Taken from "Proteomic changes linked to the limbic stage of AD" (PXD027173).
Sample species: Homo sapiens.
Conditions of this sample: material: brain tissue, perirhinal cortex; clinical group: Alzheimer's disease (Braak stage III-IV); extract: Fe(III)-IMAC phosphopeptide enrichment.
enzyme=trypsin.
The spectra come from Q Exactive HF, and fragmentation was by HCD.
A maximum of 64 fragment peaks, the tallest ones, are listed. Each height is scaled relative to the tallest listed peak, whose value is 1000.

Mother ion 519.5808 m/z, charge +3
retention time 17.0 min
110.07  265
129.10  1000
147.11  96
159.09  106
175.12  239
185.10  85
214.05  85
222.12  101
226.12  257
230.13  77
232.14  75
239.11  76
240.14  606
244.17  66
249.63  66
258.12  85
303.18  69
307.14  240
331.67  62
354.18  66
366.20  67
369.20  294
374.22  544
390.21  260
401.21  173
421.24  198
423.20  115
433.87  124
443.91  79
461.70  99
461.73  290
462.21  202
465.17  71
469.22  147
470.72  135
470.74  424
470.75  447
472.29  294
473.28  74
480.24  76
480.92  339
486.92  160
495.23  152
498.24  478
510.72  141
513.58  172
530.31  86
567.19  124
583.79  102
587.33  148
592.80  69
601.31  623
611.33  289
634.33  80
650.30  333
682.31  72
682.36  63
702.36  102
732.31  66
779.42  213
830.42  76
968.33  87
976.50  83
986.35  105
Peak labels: imm H at 110.07, y1 at 175.12, y3++ at 185.10, y2 at 232.14, b2-H2O at 240.14, y4++ at 249.63, int. PQQ at 354.18, y3 at 369.20, y7++ at 390.21, y11+++ at 433.87, y4-H2O at 480.24, precursor-H3PO4+++ at 486.92, y4 at 498.24, precursor-H2O+++ at 513.58, y11-H3PO4++ at 601.31, y5 at 611.33, y11++ at 650.30, y6 at 682.36, y7 at 779.42, y9-H3PO4 at 976.50
Peptide candidates:
* EKPQQS[+79.9663]PAIEHGR 99%
Theoretical neutral mass: 1555.7144 Da; Mass error: +3.9 ppm; Share of listed intensity explained: 38%; Bond coverage: 8 of 12; Protein match: Myeloid leukemia factor 1 (MLF1, P58340); Protein positions: 235-247; Taxon: Homo sapiens; Precursor neutral mass: 1555.721 Da; Residues whose order the peaks leave open: E1-K2, P3-S6